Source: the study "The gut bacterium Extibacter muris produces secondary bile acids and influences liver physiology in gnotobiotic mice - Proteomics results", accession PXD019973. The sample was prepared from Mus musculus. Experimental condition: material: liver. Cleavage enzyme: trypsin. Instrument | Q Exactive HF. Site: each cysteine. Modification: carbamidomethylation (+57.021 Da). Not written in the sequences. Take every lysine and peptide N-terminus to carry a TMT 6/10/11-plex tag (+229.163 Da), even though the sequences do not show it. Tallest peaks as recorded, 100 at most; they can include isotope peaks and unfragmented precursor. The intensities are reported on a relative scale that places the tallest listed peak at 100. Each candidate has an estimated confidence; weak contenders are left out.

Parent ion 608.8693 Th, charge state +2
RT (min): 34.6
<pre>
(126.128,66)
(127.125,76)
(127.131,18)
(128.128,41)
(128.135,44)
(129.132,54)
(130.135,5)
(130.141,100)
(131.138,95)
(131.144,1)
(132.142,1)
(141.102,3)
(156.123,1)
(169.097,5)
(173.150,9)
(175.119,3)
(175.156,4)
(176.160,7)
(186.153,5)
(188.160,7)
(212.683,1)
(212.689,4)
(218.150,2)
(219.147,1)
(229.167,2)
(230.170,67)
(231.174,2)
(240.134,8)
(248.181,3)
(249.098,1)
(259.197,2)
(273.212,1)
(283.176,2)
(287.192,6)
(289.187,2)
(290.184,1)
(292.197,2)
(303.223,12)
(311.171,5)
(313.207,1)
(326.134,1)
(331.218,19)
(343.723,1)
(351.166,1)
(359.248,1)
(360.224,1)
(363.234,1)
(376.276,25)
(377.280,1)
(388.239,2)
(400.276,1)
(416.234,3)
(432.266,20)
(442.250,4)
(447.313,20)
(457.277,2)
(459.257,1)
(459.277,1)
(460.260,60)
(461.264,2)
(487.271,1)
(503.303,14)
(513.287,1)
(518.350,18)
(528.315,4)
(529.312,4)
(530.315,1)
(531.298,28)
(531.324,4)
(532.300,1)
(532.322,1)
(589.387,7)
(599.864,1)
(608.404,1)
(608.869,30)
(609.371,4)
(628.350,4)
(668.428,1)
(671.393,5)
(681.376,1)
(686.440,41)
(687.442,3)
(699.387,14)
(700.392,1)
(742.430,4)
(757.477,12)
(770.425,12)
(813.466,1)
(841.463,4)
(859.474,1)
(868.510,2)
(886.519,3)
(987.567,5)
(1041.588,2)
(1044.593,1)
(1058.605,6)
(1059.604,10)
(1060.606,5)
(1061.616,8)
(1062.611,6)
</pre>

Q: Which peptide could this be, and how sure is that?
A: TEAPAAAK
Estimated probability: 99%

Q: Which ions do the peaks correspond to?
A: 130.141 = tag reporter, 131.138 = tag reporter, 127.125 = tag reporter, 230.170 = tag ion, 126.128 = tag reporter, 460.260 = b2, 129.132 = tag reporter, 128.135 = tag reporter, 128.128 = tag reporter, 686.440 = y5, 608.869 = prec^2, 531.298 = b3, 376.276 = y1, 432.266 = a2, 447.313 = y2, 331.218 = b1, 127.131 = tag reporter, 518.350 = y3, 699.387 = b5, 503.303 = a3, 770.425 = b6, 757.477 = y6, 303.223 = a1, 240.134 = internal-APA, 589.387 = y4, 130.135 = tag reporter, 311.171 = internal-APAA, 671.393 = a5, 169.097 = internal-AP, 841.463 = b7, 628.350 = b4, 609.371 = prec^2 iso1, 742.430 = a6, 442.250 = b2-18, 886.519 = y7, 141.102 = internal-AP-28, 687.442 = y5 iso1, 461.264 = b2 iso1, 868.510 = y7-18, 231.174 = tag ion iso1, 131.144 = tag reporter, 532.300 = b3 iso1, 132.142 = tag reporter iso1, 681.376 = b5-18, 599.864 = prec-18^2, 377.280 = y1 iso1, 513.287 = b3-18, 700.392 = b5 iso1, 813.466 = a7, 343.723 = y5^2, 359.248 = y1-17

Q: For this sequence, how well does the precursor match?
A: Expected m/z 608.8687; deviation +1.0 ppm.

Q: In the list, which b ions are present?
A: b1, b2, b3, b4, b5, b6 and b7.

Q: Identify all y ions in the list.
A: y1, y2, y3, y4, y5, y6 and y7.

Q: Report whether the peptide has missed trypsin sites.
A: None.